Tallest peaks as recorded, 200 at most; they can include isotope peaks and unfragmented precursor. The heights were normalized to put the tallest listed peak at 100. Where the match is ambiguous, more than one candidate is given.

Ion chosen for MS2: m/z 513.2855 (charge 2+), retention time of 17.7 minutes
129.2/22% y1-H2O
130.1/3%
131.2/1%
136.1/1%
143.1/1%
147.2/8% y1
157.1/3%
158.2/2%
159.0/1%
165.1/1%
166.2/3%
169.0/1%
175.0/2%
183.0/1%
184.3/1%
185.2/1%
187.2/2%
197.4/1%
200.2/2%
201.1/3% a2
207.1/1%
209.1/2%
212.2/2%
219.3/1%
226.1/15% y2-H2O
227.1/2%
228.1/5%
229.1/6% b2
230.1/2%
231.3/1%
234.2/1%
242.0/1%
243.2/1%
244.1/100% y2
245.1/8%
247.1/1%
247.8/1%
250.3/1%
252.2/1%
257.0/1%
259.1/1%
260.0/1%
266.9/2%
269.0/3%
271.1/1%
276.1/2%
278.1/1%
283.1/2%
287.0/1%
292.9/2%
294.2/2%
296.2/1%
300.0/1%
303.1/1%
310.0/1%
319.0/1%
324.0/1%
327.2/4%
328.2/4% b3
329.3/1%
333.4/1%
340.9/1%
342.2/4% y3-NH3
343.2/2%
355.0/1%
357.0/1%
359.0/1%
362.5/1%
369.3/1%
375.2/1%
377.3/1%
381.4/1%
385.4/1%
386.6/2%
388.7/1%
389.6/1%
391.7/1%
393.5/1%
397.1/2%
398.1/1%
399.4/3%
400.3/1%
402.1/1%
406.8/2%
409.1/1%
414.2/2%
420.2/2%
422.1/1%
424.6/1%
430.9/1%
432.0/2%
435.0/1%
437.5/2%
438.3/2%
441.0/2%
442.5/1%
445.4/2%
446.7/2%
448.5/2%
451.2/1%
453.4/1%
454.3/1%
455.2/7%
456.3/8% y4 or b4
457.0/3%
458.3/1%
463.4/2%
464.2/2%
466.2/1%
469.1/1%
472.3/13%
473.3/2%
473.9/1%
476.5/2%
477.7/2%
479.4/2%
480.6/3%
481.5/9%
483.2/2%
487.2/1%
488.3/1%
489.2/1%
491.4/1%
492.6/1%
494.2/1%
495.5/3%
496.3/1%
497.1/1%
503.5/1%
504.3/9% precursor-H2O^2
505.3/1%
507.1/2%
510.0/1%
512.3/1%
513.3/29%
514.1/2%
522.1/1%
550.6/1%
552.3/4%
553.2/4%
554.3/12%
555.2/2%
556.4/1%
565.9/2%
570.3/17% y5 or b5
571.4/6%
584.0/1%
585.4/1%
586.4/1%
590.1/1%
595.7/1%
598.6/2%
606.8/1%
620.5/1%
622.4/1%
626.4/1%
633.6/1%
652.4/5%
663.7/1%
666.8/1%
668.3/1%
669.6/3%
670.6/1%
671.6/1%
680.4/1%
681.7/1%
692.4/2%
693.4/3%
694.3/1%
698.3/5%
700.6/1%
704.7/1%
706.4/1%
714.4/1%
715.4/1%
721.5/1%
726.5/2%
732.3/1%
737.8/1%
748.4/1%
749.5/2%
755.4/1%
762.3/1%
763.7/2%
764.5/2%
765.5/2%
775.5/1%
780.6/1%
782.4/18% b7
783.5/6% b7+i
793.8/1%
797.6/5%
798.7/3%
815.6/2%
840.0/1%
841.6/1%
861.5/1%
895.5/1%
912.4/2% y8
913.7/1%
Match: IDVKNPDPK (99%)
Formula: C45H76N12O15 | Calculated mass: 1024.5553 Da | Precursor error: +1.1 ppm | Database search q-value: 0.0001 | Order taken from the database: K4-D7

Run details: Taxonomy: Methylorubrum extorquens PA1. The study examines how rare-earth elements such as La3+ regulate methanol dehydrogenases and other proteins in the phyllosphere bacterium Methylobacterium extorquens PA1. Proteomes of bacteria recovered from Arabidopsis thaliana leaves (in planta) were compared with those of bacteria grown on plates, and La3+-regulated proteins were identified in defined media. Sample details: strain: PA1; material: bacterial cells. The proteins underwent trypsin digestion. Instrument = Orbitrap Fusion; fragmentation = HCD. Low-resolution MS/MS; allow 0.5 m/z on fragment masses.